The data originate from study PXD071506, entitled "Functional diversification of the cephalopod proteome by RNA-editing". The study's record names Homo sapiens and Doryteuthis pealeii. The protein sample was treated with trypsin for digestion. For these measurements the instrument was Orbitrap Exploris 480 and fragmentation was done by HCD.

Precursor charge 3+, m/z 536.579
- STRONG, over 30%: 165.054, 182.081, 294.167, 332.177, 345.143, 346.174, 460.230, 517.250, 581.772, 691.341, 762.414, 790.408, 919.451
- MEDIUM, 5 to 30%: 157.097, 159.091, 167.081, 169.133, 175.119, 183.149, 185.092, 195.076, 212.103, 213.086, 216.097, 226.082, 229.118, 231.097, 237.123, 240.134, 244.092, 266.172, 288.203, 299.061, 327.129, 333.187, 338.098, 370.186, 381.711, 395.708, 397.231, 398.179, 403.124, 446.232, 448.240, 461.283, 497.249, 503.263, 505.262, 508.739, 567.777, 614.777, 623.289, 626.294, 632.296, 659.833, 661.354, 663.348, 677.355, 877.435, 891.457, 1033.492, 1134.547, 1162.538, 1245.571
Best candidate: RHPGGWVENETYY (0.99)
Elemental formula: C73H98N20O22
Precursor neutral mass: 1606.715 Da
Order taken from the database: R1-H2, P3-G4
Assigned peaks:
ion	m/z
y1	182.081
y2	345.143
b2	294.167
b4	448.240
b5	505.262
b6	691.341
b6++	346.174
b7	790.408
b7++	395.708
b8	919.451
b8++	460.230
b9	1033.492
b9++	517.250
b10	1162.538
b10++	581.772
b11++	632.296
b9-NH3++	508.739
b11-H2O	1245.571
b11-H2O++	623.289
a2	266.172
a6	663.348
a7	762.414
a8	891.457
a10	1134.547
int. PGG	212.103
int. ET-H2O	213.086
int. EN-CO	216.097
int. EN-H2O	226.082
int. VE	229.118
int. ET	231.097
int. EN	244.092
int. PGGW	398.179
int. PGGWV	497.249
int. PGGWVE	626.294
Imm-W	159.091